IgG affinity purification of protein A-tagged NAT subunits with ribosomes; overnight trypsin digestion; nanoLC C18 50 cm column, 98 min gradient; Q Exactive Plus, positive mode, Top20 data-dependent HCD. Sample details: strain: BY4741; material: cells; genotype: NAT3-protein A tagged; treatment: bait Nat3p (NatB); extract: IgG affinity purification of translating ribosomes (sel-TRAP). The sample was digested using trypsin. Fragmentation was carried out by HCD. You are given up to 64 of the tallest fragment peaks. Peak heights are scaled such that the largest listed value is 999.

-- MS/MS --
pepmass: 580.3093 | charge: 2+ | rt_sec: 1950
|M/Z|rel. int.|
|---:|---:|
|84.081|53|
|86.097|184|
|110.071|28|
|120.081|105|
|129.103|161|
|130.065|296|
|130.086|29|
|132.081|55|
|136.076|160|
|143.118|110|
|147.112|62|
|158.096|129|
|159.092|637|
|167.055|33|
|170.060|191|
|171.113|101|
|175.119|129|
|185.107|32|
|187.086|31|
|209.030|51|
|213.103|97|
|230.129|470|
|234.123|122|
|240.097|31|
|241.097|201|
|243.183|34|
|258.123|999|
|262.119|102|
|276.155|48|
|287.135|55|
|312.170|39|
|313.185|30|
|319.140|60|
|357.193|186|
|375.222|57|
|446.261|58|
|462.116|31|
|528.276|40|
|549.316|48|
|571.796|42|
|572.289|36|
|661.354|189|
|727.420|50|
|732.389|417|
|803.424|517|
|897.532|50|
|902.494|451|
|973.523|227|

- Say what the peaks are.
  147.11 y1; 276.16 y2; 375.22 y3; 446.26 y4; 661.35 y6; 732.39 y7; 803.42 y8; 902.49 y9; 973.52 y10; 258.12 b2; 357.19 b3; 129.10 y1-H2O; 130.09 y1-NH3; 230.13 a2; 571.80 precursor-NH3++; 143.12 AV-CO internal; 171.11 AV internal; 287.14 ASQ internal; 313.19 AVAA internal; 84.08 K-NH3 immonium; 159.09 W immonium

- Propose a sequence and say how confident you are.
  {"WAVAASQAVEK": "99%"}

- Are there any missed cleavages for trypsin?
  Missed sites: 0.

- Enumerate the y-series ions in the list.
  y1, y2, y3, y4, y6, y7, y8, y9 and y10.